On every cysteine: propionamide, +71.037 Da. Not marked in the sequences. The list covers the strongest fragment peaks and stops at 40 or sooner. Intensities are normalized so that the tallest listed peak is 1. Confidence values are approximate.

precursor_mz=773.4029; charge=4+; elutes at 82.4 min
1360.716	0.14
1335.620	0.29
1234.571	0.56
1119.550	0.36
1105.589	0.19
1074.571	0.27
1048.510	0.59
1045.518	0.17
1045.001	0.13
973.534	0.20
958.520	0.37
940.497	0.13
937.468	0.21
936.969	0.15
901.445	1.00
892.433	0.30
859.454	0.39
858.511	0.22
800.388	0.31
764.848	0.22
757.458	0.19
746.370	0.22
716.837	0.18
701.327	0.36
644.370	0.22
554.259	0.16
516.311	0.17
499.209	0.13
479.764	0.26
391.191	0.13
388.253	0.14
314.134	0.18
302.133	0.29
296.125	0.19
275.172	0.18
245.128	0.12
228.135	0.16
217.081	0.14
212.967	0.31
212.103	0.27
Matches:
- TAELSPFIVFIAPTDQGTQTDTLQQLQK (99%)
Calculated mass: 3089.5921 Da | Share of listed intensity explained: 55% | Organism: Bos taurus | Order not shown by the fragments: T1-E3, L4-F7, P13-Q16, G17-Q19, Q27-K28
Identified fragments:
- 901.445: y_16++
- 859.454: b_8+
- 958.520: b_9+
- 892.433: y_16-H2O++
- 302.133: b_3+
- 1074.571: y_9+
- 746.370: b_7+
- 858.511: y_7+
- 644.370: y_5+
- 937.468: y_17++ isotope
- 973.534: y_8+
- 296.125: int(PTD-H2O)
- 1105.589: b_10+
- 757.458: y_6+
- 275.172: y_2+
- 314.134: int(PTD)
- 516.311: y_4+
- 936.969: y_17++
- 388.253: y_3+
- 217.081: int(TD)
- 1360.716: y_12+
- 940.497: b_9-H2O+
- 245.128: int(PF)

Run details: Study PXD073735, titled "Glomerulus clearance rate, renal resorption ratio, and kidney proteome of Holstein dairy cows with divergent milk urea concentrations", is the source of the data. Sample origin: Bos taurus. Sample details: strain: German Holstein; material: kidney cortex and medulla; medium: total mixed ration, 15% crude protein. The enzyme used for digestion was trypsin. For these measurements the instrument was Q Exactive HF.